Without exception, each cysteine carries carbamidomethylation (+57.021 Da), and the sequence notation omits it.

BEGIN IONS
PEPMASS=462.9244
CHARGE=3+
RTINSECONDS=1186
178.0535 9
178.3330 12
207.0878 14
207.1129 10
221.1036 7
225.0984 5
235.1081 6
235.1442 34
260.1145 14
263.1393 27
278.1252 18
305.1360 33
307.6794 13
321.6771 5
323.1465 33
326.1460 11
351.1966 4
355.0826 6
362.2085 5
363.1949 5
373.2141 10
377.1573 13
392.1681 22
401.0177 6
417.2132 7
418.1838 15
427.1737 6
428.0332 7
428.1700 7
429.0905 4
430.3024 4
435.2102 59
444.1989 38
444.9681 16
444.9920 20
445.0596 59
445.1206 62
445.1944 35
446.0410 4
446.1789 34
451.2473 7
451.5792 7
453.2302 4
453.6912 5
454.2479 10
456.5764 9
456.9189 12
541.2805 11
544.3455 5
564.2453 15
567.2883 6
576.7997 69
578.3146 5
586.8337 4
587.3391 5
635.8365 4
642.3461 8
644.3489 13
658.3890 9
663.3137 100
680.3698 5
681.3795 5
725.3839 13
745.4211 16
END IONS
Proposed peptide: VDKDALSNNALVK, 90%
PTMs: none; Elemental formula: C59H103N17O21; Theoretical neutral mass: 1385.7514 Da; Mass error: -0.1 ppm; Matched intensity: 10%; Bonds covered: 6 of 12; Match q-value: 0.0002; Observed mass: 1385.751 Da
Fragment assignments:
| m/z | ion |
|---|---|
| 221.1036 | b4-17^2 |
| 321.6771 | b6^2 |
| 373.2141 | y7^2 |
| 430.3024 | y4 |
| 456.9189 | parent-18^3 |
| 544.3455 | y5 |
| 586.8337 | y11^2 |
| 587.3391 | y11^2 iso1 |
| 635.8365 | y12-17^2 |
| 642.3461 | b6 |
| 644.3489 | y12^2 |
| 658.3890 | y6 |
| 745.4211 | y7 |

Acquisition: Taxonomy: Staphylococcus aureus. Conditions of this sample: strain: USA300 JE2; material: cells; medium: tryptic soy agar with 100 mM MgCl2; time: 24 h growth; extract: streptavidin enrichment of probe-labelled proteins. Enzyme: trypsin. The spectra come from LTQ Orbitrap, and fragmentation was by CID.